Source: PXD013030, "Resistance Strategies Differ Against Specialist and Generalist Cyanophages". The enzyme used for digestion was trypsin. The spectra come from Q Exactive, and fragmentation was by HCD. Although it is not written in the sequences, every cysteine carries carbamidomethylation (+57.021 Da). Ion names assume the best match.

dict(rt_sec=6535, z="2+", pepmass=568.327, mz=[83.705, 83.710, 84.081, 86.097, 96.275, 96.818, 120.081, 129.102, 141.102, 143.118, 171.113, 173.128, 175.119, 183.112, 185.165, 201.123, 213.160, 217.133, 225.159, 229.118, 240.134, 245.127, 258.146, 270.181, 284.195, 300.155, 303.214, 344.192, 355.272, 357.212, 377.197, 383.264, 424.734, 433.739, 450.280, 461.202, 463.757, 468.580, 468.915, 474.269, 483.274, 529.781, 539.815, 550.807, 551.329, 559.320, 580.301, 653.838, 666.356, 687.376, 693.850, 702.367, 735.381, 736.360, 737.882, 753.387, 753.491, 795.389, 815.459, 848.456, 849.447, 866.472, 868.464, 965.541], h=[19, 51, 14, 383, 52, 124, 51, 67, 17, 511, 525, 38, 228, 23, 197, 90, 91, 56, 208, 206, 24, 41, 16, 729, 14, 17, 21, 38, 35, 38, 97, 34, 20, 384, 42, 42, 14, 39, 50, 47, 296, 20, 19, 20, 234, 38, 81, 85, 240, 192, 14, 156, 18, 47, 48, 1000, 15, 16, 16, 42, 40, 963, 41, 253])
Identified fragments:
mz,ion
175.119,y(1)
303.214,y(2)
450.280,y(3)
551.329,y(4)
666.356,y(5)
753.387,y(6)
377.197,y(6)++
866.472,y(7)
433.739,y(7)++
965.541,y(8)
483.274,y(8)++
539.815,y(9)++
171.113,b(2)
270.181,b(3)
383.264,b(4)
735.381,y(6)-H2O
736.360,y(6)-NH3
848.456,y(7)-H2O
849.447,y(7)-NH3
424.734,y(7)-H2O++
474.269,y(8)-H2O++
143.118,a(2)
355.272,a(4)
559.320,precursor-H2O++
173.128,int(LS-CO)
183.112,int(LS-H2O)
185.165,int(LV-CO)
201.123,int(LS)
213.160,int(LV)
84.081,immonium K-NH3
86.097,immonium L/I
120.081,immonium F
Ranking:
1) GLVLSDTFKR [0.99]
PTMs: none | Molecular formula: C51H86N14O15 | Share of listed intensity explained: 79% | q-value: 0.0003 | Precursor neutral mass: 1134.639 Da | Order not fixed by the main ion series: none